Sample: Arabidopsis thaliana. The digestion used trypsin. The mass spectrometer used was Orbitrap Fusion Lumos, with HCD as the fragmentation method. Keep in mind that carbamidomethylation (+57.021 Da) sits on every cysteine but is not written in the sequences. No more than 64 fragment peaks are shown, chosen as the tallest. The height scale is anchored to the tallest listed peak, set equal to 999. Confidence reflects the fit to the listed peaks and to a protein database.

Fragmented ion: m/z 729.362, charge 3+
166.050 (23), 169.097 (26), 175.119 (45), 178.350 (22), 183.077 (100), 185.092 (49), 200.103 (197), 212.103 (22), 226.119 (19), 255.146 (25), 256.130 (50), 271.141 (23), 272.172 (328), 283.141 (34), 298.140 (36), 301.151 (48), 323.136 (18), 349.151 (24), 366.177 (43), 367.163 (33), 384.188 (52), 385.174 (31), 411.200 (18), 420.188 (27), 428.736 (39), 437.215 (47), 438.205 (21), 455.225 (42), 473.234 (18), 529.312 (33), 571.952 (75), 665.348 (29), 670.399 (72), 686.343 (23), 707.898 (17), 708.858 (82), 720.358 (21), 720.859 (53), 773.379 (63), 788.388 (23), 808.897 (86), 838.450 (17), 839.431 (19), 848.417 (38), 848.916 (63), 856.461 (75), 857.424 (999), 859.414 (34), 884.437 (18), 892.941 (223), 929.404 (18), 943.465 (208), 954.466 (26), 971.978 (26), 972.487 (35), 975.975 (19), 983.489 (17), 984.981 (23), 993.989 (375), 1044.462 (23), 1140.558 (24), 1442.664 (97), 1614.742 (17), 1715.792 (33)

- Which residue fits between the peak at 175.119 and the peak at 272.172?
  The distance between the peaks is 97.053, which fits the residue mass of proline (P), 97.053.

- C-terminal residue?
  R, that is, arginine.

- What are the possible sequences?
  AQTTAPAESTASVDADRLEPR
Certainty: 99%

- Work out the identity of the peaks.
  857.424 y16++
993.989 y19++
272.172 y2
892.941 y17++
943.465 y18++
200.103 b2
183.077 b2-NH3
808.897 y15++
708.858 y13++
856.461 y7
670.399 y5
773.379 y14++
848.916 y16-NH3++
384.188 b4-H2O
301.151 b3
175.119 y1
455.225 b5-H2O
428.736 y7++
848.417 y16-H2O++
298.140 int. PAE
283.141 b3-H2O
385.174 b4-NH3
665.348 y12++
169.097 int. AP
954.466 y8-NH3
255.146 y2-NH3
1140.558 y10-NH3
984.981 y19-H2O++
839.431 y7-NH3
884.437 b18-H2O++
473.234 b5
838.450 y7-H2O

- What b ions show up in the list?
  b2, b3 and b5.

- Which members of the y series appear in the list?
  y1, y2, y5, y7, y12, y13, y14, y15, y16, y17, y18 and y19.

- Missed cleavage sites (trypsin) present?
  1 altogether: after R17.